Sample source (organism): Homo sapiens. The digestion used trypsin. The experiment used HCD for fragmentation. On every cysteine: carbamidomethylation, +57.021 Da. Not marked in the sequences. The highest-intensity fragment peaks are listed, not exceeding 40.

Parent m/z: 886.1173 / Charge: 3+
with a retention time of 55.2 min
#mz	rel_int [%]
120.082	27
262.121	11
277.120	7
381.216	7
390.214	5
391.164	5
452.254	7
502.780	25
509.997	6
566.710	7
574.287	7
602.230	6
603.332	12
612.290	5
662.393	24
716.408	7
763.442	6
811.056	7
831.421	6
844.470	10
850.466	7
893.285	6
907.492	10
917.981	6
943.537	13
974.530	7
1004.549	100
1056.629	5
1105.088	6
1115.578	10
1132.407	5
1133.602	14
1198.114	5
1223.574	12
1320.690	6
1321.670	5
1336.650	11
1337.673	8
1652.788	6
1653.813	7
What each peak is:
imm. F 120.082
y3 381.216
y4 452.254
y10 2+ 502.780
y6 662.393
y7 763.442
y8 850.466
y9 907.492
y10 1004.549
y11-NH3 1115.578
y13 1320.690
Best hit: TWSVTRFRGMISTQPGSTPLASFK with an M+1 precursor (prob. 0.55) / TWSVTRFRGMISTQ(+0.98)PGSTPLASFK (prob. 0.35) / none of these (prob. 0.10)
Protein: SH3KBP1-binding protein 1 (SHKBP1, Q8TBC3)
Neutral mass: 2655.330 Da (M+1 peak)